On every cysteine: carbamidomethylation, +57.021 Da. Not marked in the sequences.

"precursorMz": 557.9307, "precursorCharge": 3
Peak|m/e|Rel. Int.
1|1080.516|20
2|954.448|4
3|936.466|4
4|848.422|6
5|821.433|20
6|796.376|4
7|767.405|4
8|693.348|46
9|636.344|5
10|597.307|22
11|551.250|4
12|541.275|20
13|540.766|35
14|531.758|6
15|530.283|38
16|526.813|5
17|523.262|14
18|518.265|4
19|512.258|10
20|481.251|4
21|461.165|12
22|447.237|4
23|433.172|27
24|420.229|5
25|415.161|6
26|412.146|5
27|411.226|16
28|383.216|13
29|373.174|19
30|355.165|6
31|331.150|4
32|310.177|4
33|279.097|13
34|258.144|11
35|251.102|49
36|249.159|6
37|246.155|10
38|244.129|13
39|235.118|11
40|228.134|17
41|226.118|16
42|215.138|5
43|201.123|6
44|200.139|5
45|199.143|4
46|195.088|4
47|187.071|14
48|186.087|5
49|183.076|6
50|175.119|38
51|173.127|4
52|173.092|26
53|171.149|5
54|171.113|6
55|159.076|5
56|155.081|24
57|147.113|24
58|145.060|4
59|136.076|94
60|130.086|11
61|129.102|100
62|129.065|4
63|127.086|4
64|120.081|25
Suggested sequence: EAN[Deamidated]YIGSDKYFHAR
Assignment confidence: 0.99
Modified residues: deamidation on N3
Formula: C75H106N20O24
Error: +0.8 ppm
Matched intensity: 60%
Measured neutral mass: 1670.770 Da
Matched peaks: [(175.119, "y1+"), (246.155, "y2+"), (383.216, "y3+"), (530.283, "y4+"), (693.348, "y5+"), (821.433, "y6+"), (411.226, "y6++"), (936.466, "y7+"), (512.258, "y8++"), (1080.516, "y9+"), (540.766, "y9++"), (597.307, "y10++"), (531.758, "y9-H2O++"), (183.076, "b2-H2O+"), (461.165, "b4-H2O+"), (173.092, "a2+"), (145.060, "internal GS"), (159.076, "internal AN[Deamidated]-CO"), (171.113, "internal IG"), (187.071, "internal AN[Deamidated]"), (244.129, "internal DK"), (251.102, "internal N[Deamidated]Y-CO"), (258.144, "internal IGS"), (279.097, "internal N[Deamidated]Y"), (373.174, "internal IGSD"), (120.081, "immonium F"), (136.076, "immonium Y")]

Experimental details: This one is from Homo sapiens. The sample: material: lung tissue; clinical group: adjacent non-tumor lung; method: label-free LC-MS/MS, Q Exactive, basic reversed-phase fractionation; fraction: bRPLC fraction 09. Enzyme: trypsin. Method used for fragmentation: HCD.